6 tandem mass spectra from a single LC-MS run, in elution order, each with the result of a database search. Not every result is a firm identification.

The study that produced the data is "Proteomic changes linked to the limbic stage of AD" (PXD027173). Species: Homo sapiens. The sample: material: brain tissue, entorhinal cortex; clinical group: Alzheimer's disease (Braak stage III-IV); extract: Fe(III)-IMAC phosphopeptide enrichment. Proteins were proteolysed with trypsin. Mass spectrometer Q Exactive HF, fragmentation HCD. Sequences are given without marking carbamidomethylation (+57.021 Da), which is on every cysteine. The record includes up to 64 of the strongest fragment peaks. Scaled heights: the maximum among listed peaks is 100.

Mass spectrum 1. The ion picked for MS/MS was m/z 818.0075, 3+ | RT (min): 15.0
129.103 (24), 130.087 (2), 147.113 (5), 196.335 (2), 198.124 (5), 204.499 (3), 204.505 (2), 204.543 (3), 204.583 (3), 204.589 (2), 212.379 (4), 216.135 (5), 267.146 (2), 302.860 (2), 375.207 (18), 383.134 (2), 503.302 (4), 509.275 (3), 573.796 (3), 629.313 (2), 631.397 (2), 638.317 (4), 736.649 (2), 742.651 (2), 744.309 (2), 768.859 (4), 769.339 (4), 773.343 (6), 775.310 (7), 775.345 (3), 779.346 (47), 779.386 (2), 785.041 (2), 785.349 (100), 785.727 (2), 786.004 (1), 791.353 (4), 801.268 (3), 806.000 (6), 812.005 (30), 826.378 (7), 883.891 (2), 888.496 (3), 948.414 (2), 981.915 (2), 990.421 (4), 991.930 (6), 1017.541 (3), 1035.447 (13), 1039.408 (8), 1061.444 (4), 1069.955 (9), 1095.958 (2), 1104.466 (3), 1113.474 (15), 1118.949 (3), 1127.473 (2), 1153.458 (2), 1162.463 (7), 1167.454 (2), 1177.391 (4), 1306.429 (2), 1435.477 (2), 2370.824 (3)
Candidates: {"KSS[+79.9663]SSEDSSSDEEEEQKKPMK": "fairly high, 95%"}
Error: +0.4 ppm
Interpreted peaks:
y1-H2O: 129.103
y1-NH3: 130.087
y1: 147.113
b2-H2O: 198.124
b2: 216.135
y3: 375.207
b3: 383.134
y4: 503.302
y8²⁺: 509.275
y9²⁺: 573.796
y10-H2O²⁺: 629.313
y5: 631.397
y10²⁺: 638.317
y20³⁺: 775.310
precursor-H3PO4³⁺: 785.349
b7: 801.268
precursor-H2O³⁺: 812.005
y14²⁺: 826.378
y15²⁺: 883.891
y7: 888.496
y16²⁺: 948.414
b18-H3PO4²⁺: 990.421
y17²⁺: 991.930
y8: 1017.541
y18²⁺: 1035.447
b18²⁺: 1039.408
y19-H3PO4²⁺: 1069.955
b20-H3PO4²⁺: 1104.466
y20-H3PO4²⁺: 1113.474
y19²⁺: 1118.949
b20²⁺: 1153.458
y20²⁺: 1162.463
b11: 1177.391
b12: 1306.429
b13: 1435.477

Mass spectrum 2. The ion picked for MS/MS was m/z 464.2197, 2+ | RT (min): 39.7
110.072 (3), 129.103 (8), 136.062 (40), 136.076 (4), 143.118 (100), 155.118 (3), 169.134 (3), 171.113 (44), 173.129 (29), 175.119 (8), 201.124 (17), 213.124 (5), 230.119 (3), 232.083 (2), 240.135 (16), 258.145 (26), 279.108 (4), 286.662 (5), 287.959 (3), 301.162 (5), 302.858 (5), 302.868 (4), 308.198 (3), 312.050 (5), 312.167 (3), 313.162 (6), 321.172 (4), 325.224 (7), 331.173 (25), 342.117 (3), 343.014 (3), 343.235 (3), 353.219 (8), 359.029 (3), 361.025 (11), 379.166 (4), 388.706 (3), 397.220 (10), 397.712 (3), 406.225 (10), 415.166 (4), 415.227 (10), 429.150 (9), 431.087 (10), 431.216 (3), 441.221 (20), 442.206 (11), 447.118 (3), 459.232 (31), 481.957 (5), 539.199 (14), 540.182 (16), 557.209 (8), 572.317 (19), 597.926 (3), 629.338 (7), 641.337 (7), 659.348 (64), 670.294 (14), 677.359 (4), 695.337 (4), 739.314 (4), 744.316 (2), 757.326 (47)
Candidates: {"GLSLQSS[+79.9663]R": "fairly high, 90%", "GLSLQS[+79.9663]SR": "very low, 5%"}
Error: +2.8 ppm
Interpreted peaks for the leading candidate:
a2: 143.118
b2: 171.113
int LS-CO: 173.129
y1: 175.119
int LS: 201.124
y4-H3PO4²⁺: 230.119
b3-H2O: 240.135
b3: 258.145
y4²⁺: 279.108
y5-H3PO4²⁺: 286.662
y3-H3PO4: 331.173
y2: 342.117
b4-H2O: 353.219
y6²⁺: 379.166
precursor-H3PO4²⁺: 415.227
y3: 429.150
y4-H3PO4: 459.232
y4-H2O: 539.199
y4-NH3: 540.182
y4: 557.209
y5-H3PO4: 572.317
y6-H3PO4: 659.348
y5: 670.294
y6-H2O: 739.314
y6: 757.326

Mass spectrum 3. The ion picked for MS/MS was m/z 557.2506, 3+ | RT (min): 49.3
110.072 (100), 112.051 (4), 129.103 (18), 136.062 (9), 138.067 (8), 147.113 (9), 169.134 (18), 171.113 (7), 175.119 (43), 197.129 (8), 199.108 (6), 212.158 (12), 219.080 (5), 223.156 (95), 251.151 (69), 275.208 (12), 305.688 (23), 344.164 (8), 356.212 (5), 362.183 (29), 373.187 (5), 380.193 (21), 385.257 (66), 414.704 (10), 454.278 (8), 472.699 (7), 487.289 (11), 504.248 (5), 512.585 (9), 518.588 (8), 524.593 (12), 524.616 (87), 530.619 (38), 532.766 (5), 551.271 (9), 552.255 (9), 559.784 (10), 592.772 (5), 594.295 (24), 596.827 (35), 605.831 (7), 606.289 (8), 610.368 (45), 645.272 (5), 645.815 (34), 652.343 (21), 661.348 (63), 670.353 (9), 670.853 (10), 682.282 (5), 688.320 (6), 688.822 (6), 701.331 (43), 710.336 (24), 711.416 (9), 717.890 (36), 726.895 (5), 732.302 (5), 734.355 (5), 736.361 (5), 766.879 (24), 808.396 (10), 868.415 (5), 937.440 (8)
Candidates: {"SGKS[+79.9663]GPS[+79.9663]PTTPQPLR": "very low, 35%", "SGKSGPS[+79.9663]PT[+79.9663]TPQPLR": "very low, 20%", "S[+79.9663]GKSGPS[+79.9663]PTTPQPLR": "very low, 20%"}
Interpreted peaks for the leading candidate:
y1: 175.119
y5²⁺: 305.688
y6²⁺: 356.212
y3: 385.257
precursor-H3PO4³⁺: 524.593
y5: 610.368
y6: 711.416

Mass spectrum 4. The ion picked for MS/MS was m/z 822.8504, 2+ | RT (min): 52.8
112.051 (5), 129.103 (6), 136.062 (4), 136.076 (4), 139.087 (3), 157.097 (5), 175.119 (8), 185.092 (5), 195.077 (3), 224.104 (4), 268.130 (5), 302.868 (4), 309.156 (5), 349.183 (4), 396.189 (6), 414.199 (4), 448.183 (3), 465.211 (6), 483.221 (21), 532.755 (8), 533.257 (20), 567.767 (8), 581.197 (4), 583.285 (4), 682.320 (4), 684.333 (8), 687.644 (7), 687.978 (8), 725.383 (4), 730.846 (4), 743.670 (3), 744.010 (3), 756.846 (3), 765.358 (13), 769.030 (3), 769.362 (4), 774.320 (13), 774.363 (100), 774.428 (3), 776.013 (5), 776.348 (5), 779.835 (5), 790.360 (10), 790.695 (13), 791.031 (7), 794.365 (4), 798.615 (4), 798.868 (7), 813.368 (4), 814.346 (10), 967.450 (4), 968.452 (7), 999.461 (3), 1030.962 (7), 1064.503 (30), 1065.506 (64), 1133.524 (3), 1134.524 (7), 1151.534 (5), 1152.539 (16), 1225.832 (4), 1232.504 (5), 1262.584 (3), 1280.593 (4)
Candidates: {"SPTQS[+79.9663]PPADTSFSSR": "low, 40%", "SPT[+79.9663]QSPPADTSFSSR": "very low, 35%", "S[+79.9663]PTQSPPADTSFSSR": "very low, 25%"}
Interpreted peaks for the leading candidate:
a2: 157.097
y1: 175.119
b2: 185.092
b3-H2O: 268.130
y3: 349.183
b4-H2O: 396.189
b4: 414.199
b5-H3PO4: 483.221
y10²⁺: 532.755
b5: 581.197
y5: 583.285
y6: 684.333
y9: 967.450
y10: 1064.503
y11-H3PO4: 1133.524

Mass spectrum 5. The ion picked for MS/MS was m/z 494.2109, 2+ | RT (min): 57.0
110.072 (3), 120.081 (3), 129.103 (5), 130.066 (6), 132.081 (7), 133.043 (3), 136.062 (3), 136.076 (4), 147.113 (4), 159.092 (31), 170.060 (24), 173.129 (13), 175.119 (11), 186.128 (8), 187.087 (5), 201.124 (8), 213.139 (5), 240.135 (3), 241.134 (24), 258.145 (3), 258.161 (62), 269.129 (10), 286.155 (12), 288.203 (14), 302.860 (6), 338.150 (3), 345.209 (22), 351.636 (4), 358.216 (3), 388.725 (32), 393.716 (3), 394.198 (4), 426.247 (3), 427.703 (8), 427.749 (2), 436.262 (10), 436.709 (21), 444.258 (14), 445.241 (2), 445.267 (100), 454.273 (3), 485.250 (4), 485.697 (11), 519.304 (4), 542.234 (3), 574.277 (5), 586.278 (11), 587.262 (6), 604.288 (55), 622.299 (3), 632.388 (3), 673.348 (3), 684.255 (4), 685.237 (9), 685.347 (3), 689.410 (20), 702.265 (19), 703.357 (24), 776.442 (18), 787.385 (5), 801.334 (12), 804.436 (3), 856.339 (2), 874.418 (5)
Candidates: {"WVCSS[+79.9663]LR": "low, 60%", "WVCS[+79.9663]SLR": "low, 40%"}
Interpreted peaks for the leading candidate:
imm C(cam): 133.043
imm W: 159.092
y1: 175.119
a2: 258.161
b2: 286.155
y2: 288.203
y5²⁺: 351.636
y4-H3PO4: 444.258
precursor-NH3²⁺: 485.697
y4: 542.234
y5-H3PO4: 604.288
y5-H2O: 684.255
y5-NH3: 685.237
y5: 702.265
y6-H3PO4: 703.357
y6: 801.334

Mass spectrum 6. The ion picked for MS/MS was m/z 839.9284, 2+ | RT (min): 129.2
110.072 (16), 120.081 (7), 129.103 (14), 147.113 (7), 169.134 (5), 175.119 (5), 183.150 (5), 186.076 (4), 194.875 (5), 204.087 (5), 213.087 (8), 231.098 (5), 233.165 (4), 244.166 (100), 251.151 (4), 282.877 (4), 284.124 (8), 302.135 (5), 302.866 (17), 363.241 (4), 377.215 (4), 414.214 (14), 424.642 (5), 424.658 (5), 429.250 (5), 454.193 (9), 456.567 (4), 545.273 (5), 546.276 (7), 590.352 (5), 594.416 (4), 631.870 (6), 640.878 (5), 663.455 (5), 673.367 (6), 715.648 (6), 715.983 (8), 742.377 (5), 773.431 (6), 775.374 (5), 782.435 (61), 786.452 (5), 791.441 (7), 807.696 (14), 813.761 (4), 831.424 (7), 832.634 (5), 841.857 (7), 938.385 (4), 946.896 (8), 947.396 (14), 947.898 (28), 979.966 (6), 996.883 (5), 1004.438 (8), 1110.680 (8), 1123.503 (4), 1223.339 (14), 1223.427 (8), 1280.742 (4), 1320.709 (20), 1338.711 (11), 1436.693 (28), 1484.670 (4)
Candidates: {"[+42.0106]-TSATS[+79.9663]PIILKWDPK": "fairly high, 85%", "[+42.0106]-TSAT[+79.9663]SPIILKWDPK": "very low, 15%"}
Error: +2.6 ppm
Interpreted peaks for the leading candidate:
y1-H2O: 129.103
y1: 147.113
b2-H2O: 213.087
b2: 231.098
y2: 244.166
b3-H2O: 284.124
b3: 302.135
y4: 545.273
y5: 673.367
y6: 786.452